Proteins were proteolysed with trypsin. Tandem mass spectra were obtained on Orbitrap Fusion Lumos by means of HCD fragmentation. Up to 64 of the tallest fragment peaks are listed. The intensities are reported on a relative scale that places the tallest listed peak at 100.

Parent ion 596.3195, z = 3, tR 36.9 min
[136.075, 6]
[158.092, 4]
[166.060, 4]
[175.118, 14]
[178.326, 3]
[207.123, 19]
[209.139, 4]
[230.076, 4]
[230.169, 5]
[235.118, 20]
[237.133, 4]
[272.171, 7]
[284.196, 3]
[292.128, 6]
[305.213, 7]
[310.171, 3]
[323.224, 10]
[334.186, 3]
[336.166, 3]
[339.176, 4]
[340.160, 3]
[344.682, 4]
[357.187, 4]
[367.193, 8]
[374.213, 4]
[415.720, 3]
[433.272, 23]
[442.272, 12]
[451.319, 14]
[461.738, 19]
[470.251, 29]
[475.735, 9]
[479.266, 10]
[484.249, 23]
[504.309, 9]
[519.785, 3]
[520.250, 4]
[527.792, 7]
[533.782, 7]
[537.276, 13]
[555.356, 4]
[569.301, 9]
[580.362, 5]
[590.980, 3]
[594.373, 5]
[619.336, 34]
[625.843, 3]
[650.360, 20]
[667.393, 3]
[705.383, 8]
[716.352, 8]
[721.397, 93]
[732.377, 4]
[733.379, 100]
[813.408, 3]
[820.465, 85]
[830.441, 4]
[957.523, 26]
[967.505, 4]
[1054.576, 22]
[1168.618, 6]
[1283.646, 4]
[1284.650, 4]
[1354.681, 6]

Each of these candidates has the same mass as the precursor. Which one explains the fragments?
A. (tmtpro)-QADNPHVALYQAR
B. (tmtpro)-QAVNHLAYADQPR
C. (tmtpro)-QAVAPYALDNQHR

A, that is, (tmtpro)-QADNPHVALYQAR.

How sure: secure
Assigned peaks: 136.075 (Imm-Y) | 158.092 (y1-NH3) | 175.118 (y1) | 207.123 (internal PH-CO) | 209.139 (internal HV-CO) | 230.076 (internal DN) | 235.118 (internal PH) | 237.133 (internal HV) | 284.196 (internal VAL) | 292.128 (internal YQ) | 305.213 (cleaved tag) | 334.186 (internal PHV) | 357.187 (y3-NH3) | 374.213 (y3) | 433.272 (b1) | 475.735 (b6-NH3++) | 479.266 (y8++) | 484.249 (b6++) | 504.309 (b2) | 520.250 (y4-NH3) | 527.792 (y9++) | 533.782 (b7++) | 537.276 (y4) | 569.301 (b8++) | 619.336 (b3) | 625.843 (b9++) | 650.360 (y5) | 705.383 (a4) | 716.352 (b4-NH3) | 721.397 (y6) | 733.379 (b4) | 813.408 (b5-NH3) | 820.465 (y7) | 957.523 (y8) | 1054.576 (y9) | 1168.618 (y10) | 1283.646 (y11) | 1284.650 (y11 13C) | 1354.681 (y12)